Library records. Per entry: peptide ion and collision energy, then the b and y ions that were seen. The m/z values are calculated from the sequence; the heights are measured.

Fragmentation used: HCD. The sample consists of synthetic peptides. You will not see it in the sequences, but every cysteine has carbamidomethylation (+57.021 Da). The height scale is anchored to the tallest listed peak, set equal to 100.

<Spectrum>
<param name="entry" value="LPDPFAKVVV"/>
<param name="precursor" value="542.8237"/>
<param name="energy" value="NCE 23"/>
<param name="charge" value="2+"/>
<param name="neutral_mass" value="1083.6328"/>
<mz>118.0863 211.1441 217.1547 316.2231 326.1711 380.2418 434.7500 437.7553 444.3181 484.2842 486.2816 570.2922 641.3293 662.4236 759.4763 769.4243 868.4927 874.5033 967.5612 971.5560</mz>
<rel>17 15 27 4 41 10 22 13 6 84 100 6 10 4 56 16 32 28 23 11</rel>
<ann>"y(1)" "b(2)" "y(2)" "y(3)" "b(3)" "y(7)(2+)" "b(8)(2+)" "y(8)(2+)" "y(4)" "b(9)(2+)" "y(9)(2+)" "b(5)" "b(6)" "y(6)" "y(7)" "b(7)" "b(8)" "y(8)" "b(9)" "y(9)"</ann>
</Spectrum>

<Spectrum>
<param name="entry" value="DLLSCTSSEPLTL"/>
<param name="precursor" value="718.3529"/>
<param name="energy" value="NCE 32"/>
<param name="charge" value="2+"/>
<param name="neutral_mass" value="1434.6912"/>
<mz>132.1019 229.1183 233.1496 342.2024 429.2344 443.2864 589.2650 690.3127 777.3447 993.4194 1090.4722</mz>
<rel>14 61 100 31 15 51 5 6 7 13 5</rel>
<ann>"y(1)" "b(2)" "y(2)" "b(3)" "b(4)" "y(4)" "b(5)" "b(6)" "b(7)" "b(9)" "b(10)"</ann>
</Spectrum>

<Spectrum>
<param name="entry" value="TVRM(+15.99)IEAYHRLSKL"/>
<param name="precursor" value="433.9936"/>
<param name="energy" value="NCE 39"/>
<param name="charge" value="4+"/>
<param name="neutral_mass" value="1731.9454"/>
<mz>132.1019 179.1159 201.1234 252.6336 260.1969 347.2289 357.2245 373.6969 377.2401 458.7718 460.3130 494.2903 504.2599 616.4141 617.3439 753.4730 916.5363 987.5734 1116.6160</mz>
<rel>71 21 36 24 35 15 100 7 45 30 9 33 45 44 16 83 23 18 7</rel>
<ann>"y(1)" "b(3)(2+)" "b(2)" "b(4)(2+)" "y(2)" "y(3)" "b(3)" "b(6)(2+)" "y(6)(2+)" "y(7)(2+)" "y(4)" "y(8)(2+)" "b(4)" "y(5)" "b(5)" "y(6)" "y(7)" "y(8)" "y(9)"</ann>
</Spectrum>

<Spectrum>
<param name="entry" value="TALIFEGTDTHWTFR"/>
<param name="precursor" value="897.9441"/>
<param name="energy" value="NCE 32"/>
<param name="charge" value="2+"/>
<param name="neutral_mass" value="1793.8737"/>
<mz>173.0921 175.1190 286.1761 322.1874 399.2602 423.2350 546.3286 560.7621 609.3143 625.2834 698.8177 746.3733 755.3597 811.9017 847.4203 847.4210 962.4479 1063.4956 1120.5171 1186.5739 1249.5596 1396.6281 1509.7122</mz>
<rel>51 9 100 5 17 14 4 7 17 7 22 14 14 5 29 29 11 13 63 3 47 87 19</rel>
<ann>"b(2)" "y(1)" "b(3)" "y(2)" "b(4)" "y(3)" "b(5)" "y(9)(2+)" "y(4)" "y(10)(2+)" "y(11)(2+)" "y(5)" "y(12)(2+)" "y(13)(2+)" "y(14)(2+)" "y(6)" "y(7)" "y(8)" "y(9)" "b(11)" "y(10)" "y(11)" "y(12)"</ann>
</Spectrum>

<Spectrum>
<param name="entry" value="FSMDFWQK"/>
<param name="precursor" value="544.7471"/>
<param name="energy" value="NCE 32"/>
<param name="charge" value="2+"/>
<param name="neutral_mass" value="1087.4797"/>
<mz>147.1128 235.1077 275.1714 366.1482 427.6969 461.2507 481.1751 608.3191 628.2435 723.3461 814.3229 854.3865 941.4186</mz>
<rel>19 87 28 1 2 31 12 41 1 61 1 89 100</rel>
<ann>"y(1)" "b(2)" "y(2)" "b(3)" "y(6)(2+)" "y(3)" "b(4)" "y(4)" "b(5)" "y(5)" "b(6)" "y(6)" "y(7)"</ann>
</Spectrum>

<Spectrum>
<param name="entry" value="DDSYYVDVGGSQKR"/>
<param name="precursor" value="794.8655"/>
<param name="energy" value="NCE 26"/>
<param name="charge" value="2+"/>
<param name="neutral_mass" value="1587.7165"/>
<mz>175.1190 231.0612 318.0932 473.2592 481.1565 518.3045 554.7909 575.3260 632.3475 636.3226 644.2198 679.8386 731.4158 737.3521 743.2883 846.4428 858.3152 945.5112 957.3836 1108.5746</mz>
<rel>13 8 33 10 34 4 30 13 77 25 34 49 50 19 14 100 16 77 5 46</rel>
<ann>"y(1)" "b(2)" "b(3)" "y(9)(2+)" "b(4)" "y(4)" "y(10)(2+)" "y(5)" "y(6)" "y(11)(2+)" "b(5)" "y(12)(2+)" "y(7)" "y(13)(2+)" "b(6)" "y(8)" "b(7)" "y(9)" "b(8)" "y(10)"</ann>
</Spectrum>

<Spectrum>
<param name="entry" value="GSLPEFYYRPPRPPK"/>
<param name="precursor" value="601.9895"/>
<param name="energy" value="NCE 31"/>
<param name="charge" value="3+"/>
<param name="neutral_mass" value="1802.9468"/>
<mz>145.0608 147.1128 244.1656 258.1448 341.2183 346.2161 355.1976 424.2667 505.7983 587.3300 594.3722 631.3086 660.8642 691.4250 725.3855 773.9119 830.4539</mz>
<rel>1 1 1 1 2 1 1 1 1 4 1 1 24 4 20 100 4</rel>
<ann>"b(2)" "y(1)" "y(2)" "b(3)" "y(3)" "y(6)(2+)" "b(4)" "y(7)(2+)" "y(8)(2+)" "y(9)(2+)" "y(5)" "b(6)" "y(10)(2+)" "y(6)" "y(11)(2+)" "y(12)(2+)" "y(13)(2+)"</ann>
</Spectrum>

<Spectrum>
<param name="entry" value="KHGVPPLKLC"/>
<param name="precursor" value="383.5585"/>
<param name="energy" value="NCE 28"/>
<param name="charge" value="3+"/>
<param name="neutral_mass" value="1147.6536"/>
<mz>133.5842 162.0949 179.0485 210.6174 211.6292 260.1555 266.1612 267.1594 292.1326 308.6819 315.6858 323.1826 364.2122 420.2275 422.2510 485.8135 510.7866 519.3038 533.3116 630.3643 727.4171 729.4406</mz>
<rel>1 1 25 90 6 38 29 3 19 7 33 14 100 61 76 1 1 11 29 90 19 3</rel>
<ann>"b(2)(2+)" "b(3)(2+)" "y(1)" "y(3)(2+)" "b(4)(2+)" "b(5)(2+)" "b(2)" "y(4)(2+)" "y(2)" "b(6)(2+)" "y(5)(2+)" "b(3)" "y(6)(2+)" "y(3)" "b(4)" "b(9)(2+)" "y(9)(2+)" "b(5)" "y(4)" "y(5)" "y(6)" "b(7)"</ann>
</Spectrum>